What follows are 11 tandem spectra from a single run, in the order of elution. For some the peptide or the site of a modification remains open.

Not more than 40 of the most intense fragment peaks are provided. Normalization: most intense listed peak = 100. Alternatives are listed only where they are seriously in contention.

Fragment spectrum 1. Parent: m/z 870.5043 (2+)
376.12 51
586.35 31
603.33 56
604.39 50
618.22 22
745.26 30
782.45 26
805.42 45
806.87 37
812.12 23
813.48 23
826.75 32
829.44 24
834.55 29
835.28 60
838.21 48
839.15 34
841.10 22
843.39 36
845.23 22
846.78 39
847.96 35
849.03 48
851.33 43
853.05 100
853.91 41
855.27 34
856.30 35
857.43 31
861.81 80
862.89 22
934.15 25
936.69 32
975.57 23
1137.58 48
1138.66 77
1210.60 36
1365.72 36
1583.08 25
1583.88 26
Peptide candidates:
  [TMT6plex]-TSLSFK[Acetyl]SDQVK[TMT6plex], probability 0.99
Fragment matches: y1 (376.12) | y3 (603.33) | b4 (618.22) | y5 (805.42) | prec-H2O++ (861.81) | y6 (975.57) | b8 (1137.58)

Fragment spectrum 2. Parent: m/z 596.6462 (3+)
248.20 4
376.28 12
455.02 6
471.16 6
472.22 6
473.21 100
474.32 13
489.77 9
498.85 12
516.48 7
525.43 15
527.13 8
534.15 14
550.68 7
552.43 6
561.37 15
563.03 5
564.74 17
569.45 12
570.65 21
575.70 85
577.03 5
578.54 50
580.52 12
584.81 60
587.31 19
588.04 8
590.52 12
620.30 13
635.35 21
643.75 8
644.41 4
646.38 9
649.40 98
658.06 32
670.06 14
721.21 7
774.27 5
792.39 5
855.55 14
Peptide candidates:
  [TMT6plex]-HTM[Oxidation]M[Oxidation]FSATFPK[TMT6plex], probability 0.99
Fragment matches: y1 (376.28) | y2 (473.21) | y2 13C (474.32) | b6-H2O++ (489.77) | b6++ (498.85) | b7-H2O++ (525.43) | b7++ (534.15) | b8-H2O++ (575.70) | b8++ (584.81) | y8++ or a3 (587.31) | prec-H2O+++ (590.52) | y3 (620.30) | b9-H2O++ (649.40) | b9++ (658.06) | y4 (721.21) | y5 (792.39)

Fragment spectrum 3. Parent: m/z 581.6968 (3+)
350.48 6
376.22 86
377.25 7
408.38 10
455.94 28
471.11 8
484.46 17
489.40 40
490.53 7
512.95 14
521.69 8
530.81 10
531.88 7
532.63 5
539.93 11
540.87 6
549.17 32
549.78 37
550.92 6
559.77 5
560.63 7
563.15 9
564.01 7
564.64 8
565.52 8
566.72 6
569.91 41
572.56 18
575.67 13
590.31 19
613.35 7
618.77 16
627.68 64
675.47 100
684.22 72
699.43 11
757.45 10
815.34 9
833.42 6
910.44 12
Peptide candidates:
  [TMT6plex]-AGLVIGK[Acetyl]GGETIK[TMT6plex], probability 0.99
Fragment matches: y1 (376.22) | y1 13C (377.25) | y6-H2O++ (408.38) | b7++ (455.94) | b3 (471.11) | b8++ (484.46) | y2 (489.40) | y2 13C (490.53) | b9++ (512.95) | y8-H2O++ (521.69) | y8++ (530.81) | prec-H2O+++ (575.67) | y3 (590.31) | b11-H2O++ (618.77) | b11++ (627.68) | b12-H2O++ (675.47) | b12++ (684.22) | y6 (833.42) | b7 (910.44)

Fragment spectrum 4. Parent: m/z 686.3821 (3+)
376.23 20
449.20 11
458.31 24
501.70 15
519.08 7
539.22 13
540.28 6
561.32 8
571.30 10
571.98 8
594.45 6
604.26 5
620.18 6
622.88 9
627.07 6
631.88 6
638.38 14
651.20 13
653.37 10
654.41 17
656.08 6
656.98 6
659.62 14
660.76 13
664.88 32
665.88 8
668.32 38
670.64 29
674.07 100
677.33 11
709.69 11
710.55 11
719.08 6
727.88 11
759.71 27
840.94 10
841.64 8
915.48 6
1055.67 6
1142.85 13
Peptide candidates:
  [TMT6plex]-LTFDTTFSPNTGK[Acetyl]K[TMT6plex], probability 0.60
Fragment matches: y1 (376.23) | y6++ (458.31) | y7++ (501.70) | b8++ (571.98) | b9++ (620.18) | b10-H2O++ (668.32) | b10++ (677.33) | b11-H2O++ (719.08) | b11++ (727.88) | b13++ (841.64) | y6 (915.48) | b7 (1055.67)

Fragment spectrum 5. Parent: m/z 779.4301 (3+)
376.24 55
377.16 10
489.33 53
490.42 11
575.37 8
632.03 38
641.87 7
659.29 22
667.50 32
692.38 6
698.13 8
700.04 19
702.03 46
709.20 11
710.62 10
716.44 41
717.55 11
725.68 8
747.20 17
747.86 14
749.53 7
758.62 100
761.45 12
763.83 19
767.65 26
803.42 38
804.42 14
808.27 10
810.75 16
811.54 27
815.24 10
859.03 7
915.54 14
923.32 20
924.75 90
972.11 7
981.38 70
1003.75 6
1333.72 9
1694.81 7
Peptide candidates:
  [TMT6plex]-SYEAQDPEIASLSGK[Acetyl]LK[TMT6plex], probability 0.99
Fragment matches: y1 (376.24) | y1 13C (377.16) | y2 (489.33) | y2 13C (490.42) | b8++ (575.37) | b9++ (632.03) | y10++ or y3 (659.29) | b10++ (667.50) | b11-H2O++ (702.03) | b11++ (710.62) | y4 (716.44) | y4 13C (717.55) | b12-H2O++ (758.62) | b12++ (767.65) | y5 (803.42) | y5 13C (804.42) | b5 (808.27) | b13++ (810.75) | b15-H2O++ (915.54) | b6 (923.32) | b15++ (924.75) | b16-H2O++ (972.11) | b16++ (981.38) | y7 (1003.75) | b10 (1333.72)

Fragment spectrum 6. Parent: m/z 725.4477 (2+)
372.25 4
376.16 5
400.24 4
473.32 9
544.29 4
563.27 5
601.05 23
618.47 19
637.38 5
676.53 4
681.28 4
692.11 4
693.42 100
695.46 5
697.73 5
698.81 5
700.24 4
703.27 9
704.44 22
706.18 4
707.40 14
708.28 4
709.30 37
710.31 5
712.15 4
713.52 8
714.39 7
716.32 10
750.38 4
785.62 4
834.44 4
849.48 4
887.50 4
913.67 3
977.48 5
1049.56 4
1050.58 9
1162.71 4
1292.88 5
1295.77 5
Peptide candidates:
  [TMT6plex]-M[Oxidation]FLLVGAPK[TMT6plex], probability 0.90
Fragment matches: y1 (376.16) | y2 (473.32) | y3 (544.29) | y4 (601.05) | b3 (637.38) | y5 (700.24) | prec-H2O++ (716.32) | b4 (750.38) | b5 (849.48) | b7 (977.48)

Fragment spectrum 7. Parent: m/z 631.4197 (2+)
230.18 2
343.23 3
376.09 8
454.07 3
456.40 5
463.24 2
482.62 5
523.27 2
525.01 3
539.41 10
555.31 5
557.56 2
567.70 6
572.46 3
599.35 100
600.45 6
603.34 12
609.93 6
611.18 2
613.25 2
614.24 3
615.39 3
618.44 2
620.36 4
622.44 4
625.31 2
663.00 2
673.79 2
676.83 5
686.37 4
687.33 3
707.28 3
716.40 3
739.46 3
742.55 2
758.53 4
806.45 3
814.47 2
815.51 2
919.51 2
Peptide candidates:
  [TMT6plex]-LIVALM[Oxidation]K[TMT6plex], probability 0.90
Fragment matches: b1 (343.23) | y1 (376.09) | b2 (456.40) | y2 (523.27) | b3 (555.31) | prec-H2O++ (622.44) | y4 (707.28) | b5 (739.46) | y5 (806.45) | y6 (919.51)

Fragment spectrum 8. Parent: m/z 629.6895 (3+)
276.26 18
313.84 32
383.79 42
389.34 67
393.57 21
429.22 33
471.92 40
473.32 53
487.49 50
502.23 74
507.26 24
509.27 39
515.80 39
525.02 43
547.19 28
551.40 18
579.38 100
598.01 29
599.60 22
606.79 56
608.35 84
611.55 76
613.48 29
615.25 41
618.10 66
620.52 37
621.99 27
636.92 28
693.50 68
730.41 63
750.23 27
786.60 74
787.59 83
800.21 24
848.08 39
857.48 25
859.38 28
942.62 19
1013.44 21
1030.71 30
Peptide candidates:
  [TMT6plex]-ILK[Acetyl]C[Carbamidomethyl]AGNEDIITLR, probability 0.99
Fragment matches: b3++ (313.84) | y3 (389.34) | b4++ (393.57) | b5++ (429.22) | y8++ (487.49) | y4 (502.23) | y9-NH3++ or y9-H2O++ (507.26) | y9++ or y13+++ (515.80) | y10++ (551.40) | b8++ (579.38) | y5 (615.25) | b9++ (636.92) | b10++ (693.50) | y6 (730.41) | b11++ (750.23) | b4 (786.60) | b12++ (800.21) | b5 (857.48) | y7 (859.38) | y9 (1030.71)

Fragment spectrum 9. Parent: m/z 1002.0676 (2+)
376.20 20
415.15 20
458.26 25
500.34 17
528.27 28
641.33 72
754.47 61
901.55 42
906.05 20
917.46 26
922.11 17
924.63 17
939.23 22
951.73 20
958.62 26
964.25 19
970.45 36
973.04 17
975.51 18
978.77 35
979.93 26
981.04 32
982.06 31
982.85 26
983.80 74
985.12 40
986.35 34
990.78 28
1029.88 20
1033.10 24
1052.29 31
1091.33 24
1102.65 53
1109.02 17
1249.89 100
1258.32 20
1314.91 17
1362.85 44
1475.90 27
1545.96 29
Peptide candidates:
  [TMT6plex]-GQLLIFGATNWDLIGR, probability 0.99
Fragment matches: b2 (415.15) | y4 (458.26) | a3 (500.34) | b3 (528.27) | b4 (641.33) | b5 (754.47) | b6 (901.55) | b7 (958.62) | b8 (1029.88) | y10 (1102.65) | y11 (1249.89) | y12 (1362.85) | y13 (1475.90) | b12 (1545.96)

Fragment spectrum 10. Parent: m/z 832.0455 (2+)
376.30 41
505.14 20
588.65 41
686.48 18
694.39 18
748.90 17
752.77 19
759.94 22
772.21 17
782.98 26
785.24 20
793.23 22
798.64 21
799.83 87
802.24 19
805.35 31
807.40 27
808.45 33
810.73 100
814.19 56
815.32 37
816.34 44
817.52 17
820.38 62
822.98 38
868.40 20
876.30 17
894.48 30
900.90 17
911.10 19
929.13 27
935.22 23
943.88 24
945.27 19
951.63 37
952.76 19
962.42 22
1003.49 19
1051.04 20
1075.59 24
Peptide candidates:
  [TMT6plex]-LLETYLILVK[TMT6plex], probability 0.95
Fragment matches: y1 (376.30) | y3 (588.65) | b4 (686.48) | prec-H2O++ (822.98) | b6 (962.42) | b7 (1075.59)

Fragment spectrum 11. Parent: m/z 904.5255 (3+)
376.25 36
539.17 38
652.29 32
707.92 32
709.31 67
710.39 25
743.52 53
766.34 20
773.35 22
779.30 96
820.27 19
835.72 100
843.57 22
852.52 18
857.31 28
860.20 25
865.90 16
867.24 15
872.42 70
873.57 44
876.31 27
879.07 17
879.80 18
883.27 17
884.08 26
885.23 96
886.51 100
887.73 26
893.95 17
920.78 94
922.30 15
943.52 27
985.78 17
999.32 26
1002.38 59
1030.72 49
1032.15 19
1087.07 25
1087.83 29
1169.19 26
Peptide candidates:
  [TMT6plex]-EAPFVPVGIAGFAAIVAYGLYK[TMT6plex], probability 0.90
Fragment matches: y1 (376.25) | y2 (539.17) | y3 (652.29) | b12++ (707.92) | y4 (709.31) | y4 13C (710.39) | b13++ (743.52) | b5 (773.35) | b14++ (779.30) | b15++ (835.72) | y14++ (843.57) | b6-H2O (852.52) | y5 (872.42) | y5 13C (873.57) | b16++ (885.23) | b17++ (920.78) | y6 (943.52) | b18++ (1002.38) | b19++ (1030.72) | b20++ (1087.07)

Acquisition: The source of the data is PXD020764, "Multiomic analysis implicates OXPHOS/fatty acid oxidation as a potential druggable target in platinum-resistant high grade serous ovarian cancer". The sample derives from Homo sapiens. Cell lysates digested, acetyl-lysine peptides enriched with an antibody, TMT-10plex labelled with a pooled bridge channel, analysed by LC-MS/MS on an Orbitrap Fusion. Sample details: material: cells; health: high grade serous ovarian cancer; extract: acetyl-lysine peptide enrichment (acetylome); multiplexed conditions: cell line pairs (platinum-sensitive and resistant), carboplatin 8 h, 24 h or vehicle, plus bridge channel. For digestion, trypsin was used. Fragmentation by CID; spectra measured on Orbitrap Fusion. MS2 resolution: low (0.5 m/z tolerance).